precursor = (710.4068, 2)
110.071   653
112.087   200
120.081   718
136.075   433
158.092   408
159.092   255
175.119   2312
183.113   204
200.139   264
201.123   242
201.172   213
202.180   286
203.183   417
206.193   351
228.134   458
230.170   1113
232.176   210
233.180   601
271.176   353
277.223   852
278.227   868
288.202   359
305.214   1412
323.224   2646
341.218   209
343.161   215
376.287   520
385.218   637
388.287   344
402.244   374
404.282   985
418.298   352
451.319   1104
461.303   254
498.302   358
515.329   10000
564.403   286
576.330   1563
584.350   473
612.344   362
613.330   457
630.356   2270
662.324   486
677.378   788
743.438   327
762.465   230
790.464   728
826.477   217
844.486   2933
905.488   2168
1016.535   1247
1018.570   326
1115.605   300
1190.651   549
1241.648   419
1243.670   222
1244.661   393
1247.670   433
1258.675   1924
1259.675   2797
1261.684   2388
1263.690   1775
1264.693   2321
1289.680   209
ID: [TMTpro]-VGDTLN[Deamidated]LNLR [0.99]
Molecular formula: C55[13C]7H107N15[15N]2O20 | Calculated monoisotopic mass: 1418.8054 Da | Matched intensity: 54%
Peak assignments:
imm. R-NH3 112.087
y1-NH3 158.092
y1 175.119
int LN-CO 200.139
int LN 228.134
y2-NH3 271.176
y2 288.202
whole tag 305.214
int LNL 341.218
int N[Deamidated]LN 343.161
a1 376.287
y3-NH3 385.218
y3 402.244
b1 404.282
b2 461.303
y4-NH3 498.302
y4 515.329
b3 576.330
y5-NH3 613.330
y5 630.356
b4 677.378
y6 743.438
a5 762.465
b5 790.464
y7-H2O 826.477
y7 844.486
b6 905.488
y9 1016.535
b7 1018.570

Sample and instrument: Material from Homo sapiens was analysed. Proteins were digested with trypsin. Instrument used: Orbitrap Exploris 480. Fragmentation used: HCD.